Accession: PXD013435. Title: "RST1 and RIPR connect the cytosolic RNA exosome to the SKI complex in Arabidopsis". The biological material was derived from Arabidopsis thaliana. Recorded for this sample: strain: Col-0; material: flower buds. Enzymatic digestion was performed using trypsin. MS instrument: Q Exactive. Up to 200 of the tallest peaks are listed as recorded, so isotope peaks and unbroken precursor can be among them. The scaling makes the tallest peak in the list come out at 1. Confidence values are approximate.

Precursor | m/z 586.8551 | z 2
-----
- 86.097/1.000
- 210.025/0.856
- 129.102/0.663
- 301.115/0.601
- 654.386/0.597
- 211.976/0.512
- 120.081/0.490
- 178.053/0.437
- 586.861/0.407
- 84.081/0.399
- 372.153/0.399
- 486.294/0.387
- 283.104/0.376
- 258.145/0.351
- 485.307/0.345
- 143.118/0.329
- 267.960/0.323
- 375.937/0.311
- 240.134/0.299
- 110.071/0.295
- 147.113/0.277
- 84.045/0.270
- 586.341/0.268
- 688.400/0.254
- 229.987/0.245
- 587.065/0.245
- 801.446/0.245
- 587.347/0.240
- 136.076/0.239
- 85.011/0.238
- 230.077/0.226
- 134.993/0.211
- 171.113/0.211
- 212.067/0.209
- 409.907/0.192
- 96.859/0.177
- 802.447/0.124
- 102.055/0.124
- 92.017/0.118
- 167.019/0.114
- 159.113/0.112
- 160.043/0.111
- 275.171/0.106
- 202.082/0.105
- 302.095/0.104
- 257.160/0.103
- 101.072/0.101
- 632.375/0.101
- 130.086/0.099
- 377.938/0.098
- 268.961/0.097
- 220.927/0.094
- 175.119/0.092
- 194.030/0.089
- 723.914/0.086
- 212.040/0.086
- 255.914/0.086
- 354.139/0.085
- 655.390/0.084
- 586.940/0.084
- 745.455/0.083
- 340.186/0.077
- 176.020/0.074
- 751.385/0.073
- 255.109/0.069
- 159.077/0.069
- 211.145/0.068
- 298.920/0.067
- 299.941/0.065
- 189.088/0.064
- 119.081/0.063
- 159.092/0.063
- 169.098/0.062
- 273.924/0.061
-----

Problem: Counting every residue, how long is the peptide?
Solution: Number of residues: 10.

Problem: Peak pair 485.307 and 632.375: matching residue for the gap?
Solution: The residue matching the gap of 147.068 is phenylalanine (F), residue mass 147.068.

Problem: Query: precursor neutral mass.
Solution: The neutral mass is 1171.696 Da, from (m/z − 1.00728) × 2.

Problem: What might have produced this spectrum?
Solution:
1. GIEKLFPIQK | 0.99

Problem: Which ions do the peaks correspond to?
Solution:
- 86.097: imm. L/I
- 129.102: y1-H2O+
- 120.081: imm. F
- 84.081: imm. K-NH3
- 258.145: y2-NH3+
- 485.307: y4+
- 143.118: a2+
- 147.113: y1+
- 84.045: imm. E-H2O
- 688.400: b6+
- 171.113: b2+
- 102.055: imm. E
- 275.171: y2+
- 257.160: y2-H2O+
- 101.072: imm. Q
- 632.375: y5+
- 130.086: y1-NH3+
- 745.455: y6+